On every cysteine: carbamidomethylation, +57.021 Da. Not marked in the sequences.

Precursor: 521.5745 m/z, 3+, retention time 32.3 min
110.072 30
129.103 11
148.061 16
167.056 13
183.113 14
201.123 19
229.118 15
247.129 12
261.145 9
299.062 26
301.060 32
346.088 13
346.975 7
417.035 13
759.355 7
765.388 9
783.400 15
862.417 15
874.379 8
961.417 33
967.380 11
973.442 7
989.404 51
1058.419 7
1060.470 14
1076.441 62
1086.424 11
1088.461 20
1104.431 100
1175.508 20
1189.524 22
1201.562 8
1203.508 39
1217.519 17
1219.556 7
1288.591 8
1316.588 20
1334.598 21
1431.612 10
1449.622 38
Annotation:
- y2 +LD, 247.129
- y8, 862.417
- y12, 1334.598
- y13 +D, 1449.622
- b2 +LD, 229.118
- b11, 1217.519
- b12 +V, 1316.588
- y9-H2O, 973.442
- y11-H2O, 1201.562
- y13-H2O, 1431.612
- a2, 201.123
- a11, 1189.524
- a12, 1288.591
- DDD internal, 346.088
- Imm-H, 110.072
ID: LDDDLEHQGGHVLD (0.90)
Mods: none
Formula: C65H99N19O26
Monoisotopic mass: 1561.7009 Da
Share of listed intensity explained: 31%
Bond coverage: 5 of 13
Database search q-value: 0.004
Protein: Kininogen-1 (KNG1, P01042)
Protein positions: 479-492
Order not fixed by the main ion series: D3-E6, H7-H11, L13-D14

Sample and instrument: Sampled organism(s): Homo sapiens. Serum extracted with two acetonitrile-based methods (low molecular weight proteomics with trypsin digestion; endogenous peptidomics); untargeted LC-MS/MS on Q Exactive, label free, analysed with PEAKS. The sample: material: serum. Undigested sample; no protease applied. Measurements were performed with Q Exactive as the instrument.